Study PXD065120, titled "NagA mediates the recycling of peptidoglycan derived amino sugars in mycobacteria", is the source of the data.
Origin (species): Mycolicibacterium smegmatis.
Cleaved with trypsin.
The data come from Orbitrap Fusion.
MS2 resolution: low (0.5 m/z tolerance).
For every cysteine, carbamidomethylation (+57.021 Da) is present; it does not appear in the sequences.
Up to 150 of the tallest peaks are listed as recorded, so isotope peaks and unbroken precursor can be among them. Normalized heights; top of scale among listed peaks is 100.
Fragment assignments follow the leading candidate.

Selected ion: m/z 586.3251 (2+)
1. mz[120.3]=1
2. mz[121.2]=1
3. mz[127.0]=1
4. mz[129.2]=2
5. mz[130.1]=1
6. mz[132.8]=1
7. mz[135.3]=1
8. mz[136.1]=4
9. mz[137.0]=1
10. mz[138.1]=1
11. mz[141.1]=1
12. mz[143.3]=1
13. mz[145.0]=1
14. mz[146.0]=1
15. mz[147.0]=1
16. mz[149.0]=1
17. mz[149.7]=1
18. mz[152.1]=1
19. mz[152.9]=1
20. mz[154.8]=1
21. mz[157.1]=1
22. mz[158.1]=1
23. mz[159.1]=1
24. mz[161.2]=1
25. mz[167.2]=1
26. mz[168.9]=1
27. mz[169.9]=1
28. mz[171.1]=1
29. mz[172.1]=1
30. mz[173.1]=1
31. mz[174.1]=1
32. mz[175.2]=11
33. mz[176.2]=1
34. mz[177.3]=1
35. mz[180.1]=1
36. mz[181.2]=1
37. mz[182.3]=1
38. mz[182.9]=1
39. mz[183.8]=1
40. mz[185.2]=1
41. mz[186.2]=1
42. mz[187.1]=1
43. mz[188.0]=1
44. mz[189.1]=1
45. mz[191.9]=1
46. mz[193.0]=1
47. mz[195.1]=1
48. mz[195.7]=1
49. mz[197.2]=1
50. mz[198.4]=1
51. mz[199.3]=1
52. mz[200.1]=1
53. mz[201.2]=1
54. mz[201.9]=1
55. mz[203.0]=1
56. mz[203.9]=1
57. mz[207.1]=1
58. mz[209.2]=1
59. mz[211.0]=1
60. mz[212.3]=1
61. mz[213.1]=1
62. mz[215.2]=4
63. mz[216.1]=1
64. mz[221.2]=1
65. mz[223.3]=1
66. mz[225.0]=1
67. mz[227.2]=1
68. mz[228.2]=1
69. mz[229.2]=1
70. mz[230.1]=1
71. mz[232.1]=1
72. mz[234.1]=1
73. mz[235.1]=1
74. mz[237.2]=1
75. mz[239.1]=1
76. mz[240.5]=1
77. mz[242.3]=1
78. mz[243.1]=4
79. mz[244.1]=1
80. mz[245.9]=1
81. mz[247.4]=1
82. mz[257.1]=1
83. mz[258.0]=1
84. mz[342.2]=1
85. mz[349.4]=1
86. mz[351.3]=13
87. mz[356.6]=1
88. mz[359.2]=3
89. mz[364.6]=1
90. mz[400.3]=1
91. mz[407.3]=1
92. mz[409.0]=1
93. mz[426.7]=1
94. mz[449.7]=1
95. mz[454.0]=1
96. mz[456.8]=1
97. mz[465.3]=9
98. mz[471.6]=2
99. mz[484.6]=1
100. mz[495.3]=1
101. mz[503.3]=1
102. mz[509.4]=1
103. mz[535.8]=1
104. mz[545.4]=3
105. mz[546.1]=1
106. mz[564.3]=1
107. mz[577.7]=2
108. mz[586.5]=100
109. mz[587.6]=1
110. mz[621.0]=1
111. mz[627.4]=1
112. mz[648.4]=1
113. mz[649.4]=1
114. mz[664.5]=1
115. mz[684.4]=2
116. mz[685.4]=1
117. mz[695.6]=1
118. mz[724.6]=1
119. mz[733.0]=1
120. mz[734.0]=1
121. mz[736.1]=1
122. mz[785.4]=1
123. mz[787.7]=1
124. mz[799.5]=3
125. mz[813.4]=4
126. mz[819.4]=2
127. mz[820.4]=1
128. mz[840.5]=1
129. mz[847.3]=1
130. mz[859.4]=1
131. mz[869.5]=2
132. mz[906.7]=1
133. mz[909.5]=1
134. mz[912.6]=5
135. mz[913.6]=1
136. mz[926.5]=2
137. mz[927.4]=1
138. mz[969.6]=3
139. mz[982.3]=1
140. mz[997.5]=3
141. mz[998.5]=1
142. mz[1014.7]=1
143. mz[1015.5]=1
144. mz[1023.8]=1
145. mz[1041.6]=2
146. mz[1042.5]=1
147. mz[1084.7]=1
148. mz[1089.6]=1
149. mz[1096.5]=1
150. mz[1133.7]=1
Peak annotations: y1-H2O 157.1, y1-NH3 158.1, y1 175.2, a2 215.2, y2-H2O 228.2, y2-NH3 229.2, b2 243.1, y6²⁺ 351.3, y3 359.2, y8²⁺ 465.3, y5 545.4, b5 627.4, b6 684.4, b6 M+1 685.4, a7 785.4, y7-NH3 799.5, b7 813.4, b8-NH3 909.5, b8 926.5, b8 M+1 927.4, b9 997.5, b9 M+1 998.5, y9-NH3 1041.6, y9-NH3 M+1 1042.5
ID: IEIDRGEIAR
Match probability: 0.99
Modifications: none
Calculated mass: 1170.6357 Da
Mass error: -0.0 ppm
Explained intensity: 28%
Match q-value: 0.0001
Source protein: Uncharacterized protein (MSMEG_4306, A0R095)
Position in protein: 209-218
Residues the ladder does not order: I1-E2, I3-D4